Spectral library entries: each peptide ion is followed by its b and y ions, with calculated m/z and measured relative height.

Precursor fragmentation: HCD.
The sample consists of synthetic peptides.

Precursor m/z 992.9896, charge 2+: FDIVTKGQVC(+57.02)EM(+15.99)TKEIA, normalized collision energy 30
263.10 <46>(b2) 376.19 <100>(b3) 460.28 <20>(y4) 475.26 <28>(b4) 561.32 <8>(y5)
576.30 <19>(b5) 705.34 <9>(y12(2+)) 755.87 <8>(y13(2+)) 805.40 <5>(y14(2+)) 827.40 <7>(b14(2+))
861.94 <8>(y15(2+)) 889.48 <16>(b8) 891.92 <42>(b15(2+)) 948.47 <28>(b16(2+)) 988.55 <25>(b9)
997.43 <15>(y8) 1281.58 <15>(y11) 1409.68 <10>(y12) 1424.65 <9>(b12) 1510.72 <9>(y13)

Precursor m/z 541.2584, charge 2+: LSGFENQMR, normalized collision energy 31
175.12 <14>(y1) 201.12 <25>(b2) 258.14 <3>(b3) 306.16 <9>(y2) 412.69 <5>(y6(2+))
434.22 <9>(y3) 441.20 <1>(y7(2+)) 484.72 <3>(y8(2+)) 548.26 <34>(y4) 677.30 <51>(y5)
824.37 <17>(y6) 881.39 <100>(y7) 968.43 <88>(y8)

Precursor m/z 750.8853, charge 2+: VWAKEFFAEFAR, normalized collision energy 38
175.12 <41>(y1) 246.16 <9>(y2) 286.15 <62>(b2) 357.19 <8>(b3) 393.22 <35>(y3)
522.27 <14>(y4) 554.78 <2>(b9(2+)) 572.79 <11>(y9(2+)) 593.30 <34>(y5) 608.31 <3>(y10(2+))
614.33 <7>(b5) 701.35 <1>(y11(2+)) 740.37 <44>(y6) 887.44 <87>(y7) 1016.48 <100>(y8)
1144.58 <40>(y9) 1215.62 <67>(y10) 1401.69 <3>(y11)

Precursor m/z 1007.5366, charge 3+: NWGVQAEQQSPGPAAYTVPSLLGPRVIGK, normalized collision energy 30
147.11 <2>(y1) 204.13 <4>(y2) 301.13 <38>(b2) 317.22 <2>(y3) 358.15 <32>(b3)
457.22 <10>(b4) 476.82 <1>(y9(2+)) 568.86 <22>(y11(2+)) 585.28 <6>(b5) 618.40 <2>(y12(2+))
656.32 <4>(b6) 668.92 <1>(y13(2+)) 669.44 <6>(y6) 726.46 <20>(y7) 785.36 <4>(b7)
785.97 <1>(y15(2+)) 839.55 <10>(y8) 870.01 <3>(y17(2+)) 898.53 <2>(y18(2+)) 913.42 <3>(b8)
947.05 <19>(y19(2+)) 952.63 <4>(y9) 990.57 <7>(y20(2+)) 1039.66 <5>(y10) 1041.47 <3>(b9)
1054.60 <1>(y21(2+)) 1128.51 <6>(b10) 1136.71 <100>(y11) 1183.15 <2>(y23(2+)) 1218.67 <2>(y24(2+))
1235.78 <9>(y12) 1336.83 <15>(y13) 1360.74 <2>(y27(2+)) 1499.89 <10>(y14) 1521.71 <1>(b15)
1570.93 <6>(y15) 1641.97 <1>(y16) 1739.02 <3>(y17) 1796.04 <2>(y18) 1893.10 <6>(y19)
1980.13 <2>(y20)

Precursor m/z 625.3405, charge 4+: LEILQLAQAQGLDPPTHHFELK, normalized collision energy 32
147.11 <15>(y1) 243.13 <29>(b2) 260.20 <13>(y2) 356.22 <19>(b3) 469.30 <6>(b4)
504.77 <8>(y8(2+)) 536.31 <5>(y4) 553.29 <100>(y9(2+)) 597.36 <17>(b5) 673.37 <6>(y5)
695.86 <21>(y12(2+)) 710.44 <13>(b6) 781.48 <6>(b7) 795.41 <12>(y14(2+)) 810.43 <6>(y6)
1008.53 <11>(y8) 1105.58 <34>(y9)

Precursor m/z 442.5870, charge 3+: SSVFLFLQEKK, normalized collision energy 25
138.11 <1>(y2(2+)) 147.11 <7>(y1) 175.07 <29>(b2) 266.66 <1>(y4(2+)) 274.14 <4>(b3)
275.21 <12>(y2) 323.20 <3>(y5(2+)) 396.73 <10>(y6(2+)) 404.25 <4>(y3) 421.21 <2>(b4)
453.28 <30>(y7(2+)) 526.81 <100>(y8(2+)) 532.31 <13>(y4) 534.29 <2>(b5) 576.34 <76>(y9(2+))
590.32 <1>(b10(2+)) 619.86 <29>(y10(2+)) 645.39 <21>(y5) 681.36 <1>(b6) 792.46 <43>(y6)
905.55 <23>(y7) 1052.61 <7>(y8)

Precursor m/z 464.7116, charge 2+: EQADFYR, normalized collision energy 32
175.12 <33>(y1) 258.11 <5>(b2) 300.64 <1>(y4(2+)) 338.18 <37>(y2) 485.25 <81>(y3)
600.28 <56>(y4) 671.31 <100>(y5) 799.37 <3>(y6)

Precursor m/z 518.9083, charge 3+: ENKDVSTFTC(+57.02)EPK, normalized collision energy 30
147.11 <24>(y1) 187.11 <3>(y3(2+)) 244.09 <15>(b2) 244.17 <69>(y2) 317.65 <11>(y5(2+))
373.21 <4>(y3) 391.18 <9>(y6(2+)) 487.21 <8>(b4) 533.24 <41>(y4) 586.28 <10>(b5)
634.29 <100>(y5) 656.32 <6>(y11(2+)) 673.32 <5>(b6) 774.36 <7>(b7) 781.35 <55>(y6)
882.40 <17>(y7) 969.43 <4>(y8)

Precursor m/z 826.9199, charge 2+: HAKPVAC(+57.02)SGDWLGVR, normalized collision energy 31
175.12 <7>(y1) 209.10 <100>(b2) 274.19 <1>(y2) 331.21 <2>(y3) 337.20 <21>(b3)
444.29 <1>(y4) 533.32 <3>(b5) 604.36 <2>(b6) 630.37 <25>(y5) 658.82 <9>(y12(2+))
722.87 <32>(y13(2+)) 758.39 <4>(y14(2+)) 764.39 <1>(b7) 802.42 <3>(y7) 889.45 <5>(y8)
1023.47 <3>(b10) 1049.48 <8>(y9) 1120.52 <14>(y10) 1219.59 <6>(y11) 1316.64 <87>(y12)
1444.74 <10>(y13) 1515.77 <3>(y14)